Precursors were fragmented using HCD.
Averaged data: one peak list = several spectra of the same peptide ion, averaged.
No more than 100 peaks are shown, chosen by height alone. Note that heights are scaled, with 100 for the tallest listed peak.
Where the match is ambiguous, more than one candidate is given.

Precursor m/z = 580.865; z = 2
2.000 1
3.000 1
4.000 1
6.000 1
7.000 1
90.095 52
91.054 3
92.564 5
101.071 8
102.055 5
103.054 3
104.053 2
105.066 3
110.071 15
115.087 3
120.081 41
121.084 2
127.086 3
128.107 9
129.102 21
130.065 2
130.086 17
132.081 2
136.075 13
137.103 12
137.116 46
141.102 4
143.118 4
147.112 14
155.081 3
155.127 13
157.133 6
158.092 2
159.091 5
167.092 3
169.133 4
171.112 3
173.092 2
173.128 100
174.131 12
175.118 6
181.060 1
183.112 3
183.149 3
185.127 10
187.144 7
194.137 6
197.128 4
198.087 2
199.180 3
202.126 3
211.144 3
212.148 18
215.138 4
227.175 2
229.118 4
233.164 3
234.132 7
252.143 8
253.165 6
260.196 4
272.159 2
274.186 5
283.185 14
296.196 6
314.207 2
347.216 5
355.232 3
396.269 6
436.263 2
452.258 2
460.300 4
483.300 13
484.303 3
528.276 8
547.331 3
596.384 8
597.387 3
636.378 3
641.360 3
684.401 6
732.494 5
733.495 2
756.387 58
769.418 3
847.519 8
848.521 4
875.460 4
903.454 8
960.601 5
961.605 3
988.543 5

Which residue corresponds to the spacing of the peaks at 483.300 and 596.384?
Delta = 113.084; match: leucine or isoleucine (L/I) (residue mass 113.084).

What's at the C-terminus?
Lysine (K)

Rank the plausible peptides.
* SIIDK(+8)LSLAGK(+8) (prob. 0.99)

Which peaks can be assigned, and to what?
173.128: a2; 137.116: y1-H2O; 212.148: y2; 283.185: y3; 483.300: y5; 155.127: y1; 174.131: a2 13C; 596.384: y6; 847.519: y8; 194.137: y2-H2O; 396.269: y4; 296.196: b3-H2O; 732.494: y7; 960.601: y9; 848.521: y8 13C; 183.112: b2-H2O; 597.387: y6 13C; 484.303: y5 13C; 961.605: y9 13C; 547.331: b5-H2O; 314.207: b3; 733.495: y7 13C; 452.258: int(DK(+8)LS); 272.159: int(SLA)